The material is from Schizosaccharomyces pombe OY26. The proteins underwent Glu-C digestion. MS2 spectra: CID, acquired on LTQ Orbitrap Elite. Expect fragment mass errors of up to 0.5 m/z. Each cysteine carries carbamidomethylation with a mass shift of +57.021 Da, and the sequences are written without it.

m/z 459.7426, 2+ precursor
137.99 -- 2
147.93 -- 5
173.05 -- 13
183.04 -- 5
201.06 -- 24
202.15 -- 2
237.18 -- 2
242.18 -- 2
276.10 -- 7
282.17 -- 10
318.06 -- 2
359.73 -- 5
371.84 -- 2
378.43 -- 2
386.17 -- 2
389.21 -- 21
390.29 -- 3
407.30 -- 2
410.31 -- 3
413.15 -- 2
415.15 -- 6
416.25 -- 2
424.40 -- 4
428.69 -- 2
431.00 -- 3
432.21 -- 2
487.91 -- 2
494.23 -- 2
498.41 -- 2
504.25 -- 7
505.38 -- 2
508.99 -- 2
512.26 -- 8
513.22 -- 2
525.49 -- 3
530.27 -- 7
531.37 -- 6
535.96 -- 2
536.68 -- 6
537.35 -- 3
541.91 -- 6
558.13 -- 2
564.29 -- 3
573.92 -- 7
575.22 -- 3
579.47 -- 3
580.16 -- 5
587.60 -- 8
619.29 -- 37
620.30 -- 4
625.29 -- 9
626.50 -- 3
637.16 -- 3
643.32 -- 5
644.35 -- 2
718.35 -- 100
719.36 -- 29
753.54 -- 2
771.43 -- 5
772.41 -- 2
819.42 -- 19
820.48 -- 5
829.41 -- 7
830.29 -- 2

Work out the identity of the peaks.
y2 276.10
y3 389.21
y4 504.25
y5 619.29
y6 718.35
y7 819.42
b2 201.06
b4 415.15
b5 530.27
b6 643.32
b7 771.43
b2-H2O 183.04
b3-H2O 282.17
b5-H2O 512.26
b6-H2O 625.29
a2 173.05
y3 M+1 390.29
b4 M+1 416.25
y4 M+1 505.38
b5-H2O M+1 513.22
y5 M+1 620.30
b6 M+1 644.35
y6 M+1 719.36
b7 M+1 772.41
y7 M+1 820.48

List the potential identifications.
VTVDDIKE
Confidence: 99%

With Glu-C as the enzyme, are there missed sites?
No, none.

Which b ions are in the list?
b2, b4, b5, b6 and b7.

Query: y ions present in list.
y2, y3, y4, y5, y6 and y7.

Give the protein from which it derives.
Uncharacterized oxidoreductase C215.11c (SPBC215.11c, O94315), residues 169 to 176.